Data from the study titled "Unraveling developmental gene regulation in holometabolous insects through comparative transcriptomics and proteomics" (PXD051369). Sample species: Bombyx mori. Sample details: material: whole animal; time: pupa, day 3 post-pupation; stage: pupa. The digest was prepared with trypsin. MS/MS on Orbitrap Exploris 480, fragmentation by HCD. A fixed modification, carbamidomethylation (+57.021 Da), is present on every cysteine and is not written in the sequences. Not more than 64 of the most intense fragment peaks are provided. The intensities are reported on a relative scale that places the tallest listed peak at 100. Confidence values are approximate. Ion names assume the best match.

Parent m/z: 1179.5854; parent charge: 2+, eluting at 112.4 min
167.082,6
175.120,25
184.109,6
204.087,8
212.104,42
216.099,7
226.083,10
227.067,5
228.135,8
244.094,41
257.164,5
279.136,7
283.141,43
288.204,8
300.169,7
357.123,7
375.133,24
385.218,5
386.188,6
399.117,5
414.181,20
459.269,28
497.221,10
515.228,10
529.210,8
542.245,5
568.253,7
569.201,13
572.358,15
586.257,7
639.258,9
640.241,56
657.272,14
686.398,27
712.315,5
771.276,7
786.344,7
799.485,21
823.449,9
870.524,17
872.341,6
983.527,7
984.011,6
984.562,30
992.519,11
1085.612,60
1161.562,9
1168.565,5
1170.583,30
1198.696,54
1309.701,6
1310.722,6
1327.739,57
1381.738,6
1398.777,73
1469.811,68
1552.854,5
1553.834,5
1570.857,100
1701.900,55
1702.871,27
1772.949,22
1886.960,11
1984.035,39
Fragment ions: y1 (175.120); int(PN-CO) (184.109); int(PN) (212.104); a2 (216.099); b2-H2O (226.083); b2-NH3 (227.067); int(LN) (228.135); b2 (244.094); int(PNA) (283.141); y2 (288.204); b3-H2O (357.123); b3 (375.133); y3-NH3 (385.218); int(MPNA) (414.181); y4 (459.269); int(PNAMT) (515.228); b5-NH3 (569.201); y5 (572.358); b6-H2O (639.258); b6-NH3 (640.241); b6 (657.272); y6 (686.398); b7-NH3 (771.276); y7 (799.485); y8 (870.524); y19-NH3++ (984.011); y9 (984.562); y19++ (992.519); y10 (1085.612); precursor-H2O++ (1170.583); y11 (1198.696); y12-NH3 (1310.722); y12 (1327.739); y13-NH3 (1381.738); y13 (1398.777); y14 (1469.811); y15-H2O (1552.854); y15-NH3 (1553.834); y15 (1570.857); y16 (1701.900); y17 (1772.949); y19 (1984.035)
Proposed sequence: QDMPNAMTAAELTNALNLGNLR
Posterior probability: 0.99
Alternative assignments: none
Modifications: none; Molecular formula: C97H164N30O34S2; Species: Bombyx mori; Order not fixed by the main ion series: Q1-D2, P4-N5, G19-N20